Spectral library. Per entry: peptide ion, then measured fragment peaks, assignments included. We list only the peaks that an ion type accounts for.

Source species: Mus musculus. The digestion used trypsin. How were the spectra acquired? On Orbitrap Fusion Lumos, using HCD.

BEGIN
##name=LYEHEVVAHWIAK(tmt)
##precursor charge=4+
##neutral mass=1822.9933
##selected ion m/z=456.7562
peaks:
> (136.076, 3538) = imm. Y
> (159.092, 5552) = imm. W
> (209.103, 695) = internal AH
> (230.170, 1384) = cleaved tag
> (239.114, 461) = internal EH-CO
> (249.098, 1113) = internal EH-H2O
> (249.160, 742) = a2
> (267.109, 2050) = internal EH
> (296.151, 433) = internal HW-CO
> (308.172, 558) = internal VAH
> (324.146, 529) = internal HW
> (348.167, 445) = internal HEV-H2O
> (366.177, 542) = internal HEV
> (376.276, 3362) = y1
> (378.141, 562) = internal EHE-H2O
> (396.152, 825) = internal EHE
> (430.172, 1035) = internal YEH
> (442.272, 440) = y5^2
> (447.313, 10000) = y2
> (465.246, 487) = internal HEVV
> (495.220, 471) = internal EHEV
> (559.215, 1536) = internal YEHE
> (560.397, 7119) = y3
> (672.299, 566) = b5
> (746.476, 4138) = y4
> (771.367, 466) = b6
> (883.534, 611) = y5
END
Certainty: 99%

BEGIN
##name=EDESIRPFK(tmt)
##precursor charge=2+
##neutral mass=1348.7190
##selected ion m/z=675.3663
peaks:
> (217.082, 608) = a2
> (227.066, 867) = b2-H2O
> (230.170, 3248) = cleaved tag
> (245.077, 810) = b2
> (356.109, 616) = b3-H2O
> (376.276, 3013) = y1
> (380.240, 590) = y4-NH3^2
> (443.141, 1250) = b4-H2O
> (461.152, 728) = b4
> (486.267, 577) = internal ESIR
> (488.811, 2753) = y6^2
> (523.344, 1020) = y2
> (544.327, 727) = y7-H2O^2
> (553.332, 10000) = y7^2
> (610.845, 1525) = y8^2
> (620.397, 9880) = y3
> (666.361, 3318) = precursor-H2O^2
> (702.341, 563) = a6
> (730.336, 2131) = b6
> (759.471, 3324) = y4-NH3
> (872.555, 540) = y5-NH3
> (974.458, 642) = b8
END
Certainty: 99%